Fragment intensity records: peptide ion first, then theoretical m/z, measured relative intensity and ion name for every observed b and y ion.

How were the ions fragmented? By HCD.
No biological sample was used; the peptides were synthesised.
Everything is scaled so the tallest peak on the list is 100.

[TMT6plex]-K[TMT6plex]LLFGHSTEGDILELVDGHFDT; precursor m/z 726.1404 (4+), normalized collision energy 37
* 120.066	2 <y(1)>
* 385.587	6 <b(6)^3>
* 407.302	5 <b(3)^2>
* 414.597	5 <b(7)^3>
* 448.280	3 <b(8)^3>
* 480.836	4 <b(4)^2>
* 491.294	7 <b(9)^3>
* 509.347	15 <b(5)^2>
* 510.301	4 <b(10)^3>
* 519.220	7 <y(4)>
* 548.643	100 <b(11)^3>
* 576.241	6 <y(5)>
* 577.876	24 <b(6)^2>
* 586.338	5 <b(12)^3>
* 621.392	11 <b(7)^2>
* 671.916	6 <b(8)^2>
* 691.268	11 <y(6)>
* 736.437	14 <b(9)^2>
* 764.948	4 <b(10)^2>
* 790.337	8 <y(7)>
* 822.461	86 <b(11)^2>
* 879.004	14 <b(12)^2>
* 903.421	8 <y(8)>
* 935.546	4 <b(13)^2>
* 1000.067	4 <b(14)^2>
* 1017.686	4 <b(5)>
* 1032.463	4 <y(9)>
* 1145.547	6 <y(10)>

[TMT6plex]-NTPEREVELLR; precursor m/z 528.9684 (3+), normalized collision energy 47
* 175.119	100 <y(1)>
* 288.203	10 <y(2)>
* 344.213	40 <b(1)>
* 401.287	19 <y(3)>
* 414.232	9 <b(5)^2>
* 445.261	50 <b(2)>
* 457.775	5 <y(7)^2>
* 478.754	14 <b(6)^2>
* 528.288	7 <b(7)^2>
* 530.330	13 <y(4)>
* 570.822	6 <y(9)^2>
* 592.809	22 <b(8)^2>
* 621.346	1 <y(10)^2>
* 629.398	11 <y(5)>
* 649.351	1 <b(9)^2>
* 671.356	7 <b(4)>
* 758.441	10 <y(6)>

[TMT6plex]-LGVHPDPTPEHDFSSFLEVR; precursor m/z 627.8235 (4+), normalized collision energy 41
* 175.119	27 <y(1)>
* 274.187	41 <y(2)>
* 318.705	20 <b(4)^2>
* 343.254	14 <b(1)>
* 367.232	1 <b(5)^2>
* 400.276	55 <b(2)>
* 403.230	6 <y(3)>
* 424.745	56 <b(6)^2>
* 470.584	3 <b(11)^3>
* 473.271	3 <b(7)^2>
* 499.344	100 <b(3)>
* 508.926	9 <b(12)^3>
* 516.314	9 <y(4)>
* 523.795	12 <b(8)^2>
* 618.804	13 <y(10)^2>
* 636.403	45 <b(4)>
* 636.843	15 <b(10)^2>
* 663.382	9 <y(5)>
* 731.852	6 <y(12)^2>
* 750.414	17 <y(6)>
* 782.376	2 <y(13)^2>
* 837.446	27 <y(7)>
* 848.483	11 <b(6)>
* 984.515	25 <y(8)>
* 1099.542	19 <y(9)>
* 1236.601	5 <y(10)>
* 1365.643	2 <y(11)>
* 1462.696	3 <y(12)>

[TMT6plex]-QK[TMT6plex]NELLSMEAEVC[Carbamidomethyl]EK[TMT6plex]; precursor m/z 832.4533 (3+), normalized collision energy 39
* 333.178	2 <y(3)^2>
* 358.229	17 <b(1)>
* 376.276	40 <y(1)>
* 415.268	15 <b(3)^2>
* 479.790	100 <b(4)^2>
* 505.318	20 <y(2)>
* 536.332	51 <b(5)^2>
* 592.874	35 <b(6)^2>
* 636.390	31 <b(7)^2>
* 665.349	35 <y(3)>
* 701.910	5 <b(8)^2>
* 715.487	4 <b(2)>
* 764.417	17 <y(4)>
* 766.431	13 <b(9)^2>
* 801.950	3 <b(10)^2>
* 829.530	8 <b(3)>
* 866.471	2 <b(11)^2>
* 893.460	8 <y(5)>
* 958.572	17 <b(4)>
* 964.497	9 <y(6)>
* 1071.656	10 <b(5)>
* 1093.540	5 <y(7)>
* 1184.740	4 <b(6)>
* 1224.580	2 <y(8)>
* 1271.772	4 <b(7)>
* 1311.612	3 <y(9)>
* 1402.813	2 <b(8)>
* 1424.696	1 <y(10)>

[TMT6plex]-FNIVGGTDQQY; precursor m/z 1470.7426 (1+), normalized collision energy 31
* 310.140	2 <y(2)>
* 377.239	19 <b(1)>
* 491.282	67 <b(2)>
* 604.366	100 <b(3)>
* 703.434	96 <b(4)>
* 760.456	34 <b(5)>
* 768.316	3 <y(7)>
* 817.477	23 <b(6)>
* 867.384	3 <y(8)>
* 918.525	15 <b(7)>
* 1033.552	79 <b(8)>
* 1094.511	1 <y(10)>
* 1161.610	24 <b(9)>
* 1289.669	23 <b(10)>

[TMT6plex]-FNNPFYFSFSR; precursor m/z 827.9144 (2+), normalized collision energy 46
* 175.119	40 <y(1)>
* 262.151	12 <y(2)>
* 377.239	37 <b(1)>
* 409.219	7 <y(3)>
* 491.282	43 <b(2)>
* 496.251	8 <y(4)>
* 605.324	100 <b(3)>
* 643.320	7 <y(5)>
* 702.377	11 <b(4)>
* 806.383	5 <y(6)>
* 849.446	15 <b(5)>
* 953.452	2 <y(7)>
* 1012.509	4 <b(6)>
* 1050.504	8 <y(8)>
* 1164.547	1 <y(9)>
* 1278.590	1 <y(10)>

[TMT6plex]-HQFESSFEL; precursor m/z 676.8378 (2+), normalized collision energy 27
* 132.102	6 <y(1)>
* 261.145	11 <y(2)>
* 367.229	12 <b(1)>
* 386.203	24 <b(4)^2>
* 408.213	6 <y(3)>
* 429.719	26 <b(5)^2>
* 473.235	39 <b(6)^2>
* 495.288	11 <b(2)>
* 546.769	16 <b(7)^2>
* 611.291	100 <b(8)^2>
* 642.356	14 <b(3)>
* 771.399	28 <b(4)>
* 858.431	17 <b(5)>
* 945.463	33 <b(6)>
* 1092.531	25 <b(7)>
* 1221.574	8 <b(8)>

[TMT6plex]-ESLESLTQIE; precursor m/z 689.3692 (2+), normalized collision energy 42
* 148.060	11 <y(1)>
* 261.145	9 <y(2)>
* 359.213	12 <b(1)>
* 446.245	26 <b(2)>
* 559.329	37 <b(3)>
* 688.371	90 <b(4)>
* 775.404	100 <b(5)>
* 888.488	23 <b(6)>
* 989.535	12 <b(7)>
* 1117.594	4 <b(8)>